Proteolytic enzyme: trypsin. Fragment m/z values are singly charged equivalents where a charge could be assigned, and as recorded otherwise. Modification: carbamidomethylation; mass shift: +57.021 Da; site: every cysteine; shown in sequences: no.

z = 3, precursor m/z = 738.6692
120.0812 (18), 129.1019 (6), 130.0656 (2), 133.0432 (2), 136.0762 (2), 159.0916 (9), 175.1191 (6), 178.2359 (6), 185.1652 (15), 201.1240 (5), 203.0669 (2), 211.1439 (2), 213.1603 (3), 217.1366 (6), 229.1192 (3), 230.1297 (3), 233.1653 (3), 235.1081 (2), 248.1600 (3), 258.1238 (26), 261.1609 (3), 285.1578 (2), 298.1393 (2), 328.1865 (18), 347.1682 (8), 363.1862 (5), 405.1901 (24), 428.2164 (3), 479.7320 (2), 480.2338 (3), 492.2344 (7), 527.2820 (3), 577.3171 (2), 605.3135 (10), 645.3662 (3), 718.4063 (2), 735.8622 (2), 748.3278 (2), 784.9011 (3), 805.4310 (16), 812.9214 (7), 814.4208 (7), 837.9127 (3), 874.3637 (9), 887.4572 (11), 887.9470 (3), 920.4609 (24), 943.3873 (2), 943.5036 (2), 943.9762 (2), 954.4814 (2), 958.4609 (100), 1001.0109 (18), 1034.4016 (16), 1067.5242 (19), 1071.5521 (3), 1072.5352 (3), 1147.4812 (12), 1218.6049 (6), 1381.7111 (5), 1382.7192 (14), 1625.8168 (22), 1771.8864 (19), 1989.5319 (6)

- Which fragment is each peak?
  y2 = 248.16 | y3 = 363.19 | y4 = 492.23 | y5 = 605.31 | y6 = 718.41 | y7 = 805.43 | y8 = 920.46 | y9 = 1067.52 | b8 = 874.36 | b9 = 1034.40 | b10 = 1147.48 | y1-H2O = 129.10 | int PAE = 298.14 | F immonium = 120.08 | C(cam) immonium = 133.04

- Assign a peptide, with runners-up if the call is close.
  KPAEMDSDCLFDSLIEDTK (prob. 0.99)

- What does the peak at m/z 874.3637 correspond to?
  m/z 874.3637 represents b8, namely the first 8 residues (KPAEMDSD), charge 1+.

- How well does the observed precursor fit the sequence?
  From the calculated m/z, 738.6695, an error of -0.5 ppm follows.